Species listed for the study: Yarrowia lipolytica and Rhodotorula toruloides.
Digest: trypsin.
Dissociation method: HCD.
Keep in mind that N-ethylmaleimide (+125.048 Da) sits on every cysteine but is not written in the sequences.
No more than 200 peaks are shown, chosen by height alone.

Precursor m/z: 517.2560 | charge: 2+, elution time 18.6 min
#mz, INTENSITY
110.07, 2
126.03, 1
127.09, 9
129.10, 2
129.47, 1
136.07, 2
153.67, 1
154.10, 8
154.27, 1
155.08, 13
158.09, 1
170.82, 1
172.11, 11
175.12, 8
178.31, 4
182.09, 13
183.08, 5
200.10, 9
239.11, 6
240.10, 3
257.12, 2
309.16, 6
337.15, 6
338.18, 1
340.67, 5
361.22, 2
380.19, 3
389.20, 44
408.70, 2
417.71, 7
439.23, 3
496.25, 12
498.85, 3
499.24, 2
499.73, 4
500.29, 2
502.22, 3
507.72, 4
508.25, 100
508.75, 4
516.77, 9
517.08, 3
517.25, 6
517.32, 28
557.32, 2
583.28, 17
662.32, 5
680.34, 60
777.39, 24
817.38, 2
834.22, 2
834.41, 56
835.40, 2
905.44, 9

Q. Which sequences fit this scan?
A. QAGPPSGTYR
Match probability: 0.99

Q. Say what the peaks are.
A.
mz,ion
175.12,y1 +R
338.18,y2 +Y
439.23,y3 +T
496.25,y4 +G
583.28,y5 +S
680.34,y6 +P
340.67,y6++
777.39,y7 +P
389.20,y7++
834.41,y8 +G
417.71,y8++
905.44,y9 +A
200.10,b2 +QA
257.12,b3 +G
158.09,y1-NH3
662.32,y6-H2O
380.19,y7-H2O++
817.38,y8-NH3
408.70,y8-H2O++
182.09,b2-H2O
183.08,b2-NH3
239.11,b3-H2O
240.10,b3-NH3
337.15,b4-NH3
172.11,a2
508.25,precursor-H2O++
127.09,internal GP-CO
155.08,internal GP
136.07,imm(Y)
508.75,precursor-H2O++ isotope

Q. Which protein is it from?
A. Translation initiation factor 3 N-terminal domain-containing protein (AAT19DRAFT_16427, A0A2T0A3D3, Rhodotorula toruloides), residues 233 to 242; the same sequence is also encoded elsewhere (other genes: 2).

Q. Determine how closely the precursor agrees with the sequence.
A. Theoretical m/z = 517.2567, thus error = -1.4 ppm.

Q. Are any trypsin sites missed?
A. Missed cleavages: none.

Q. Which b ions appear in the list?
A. b2 and b3.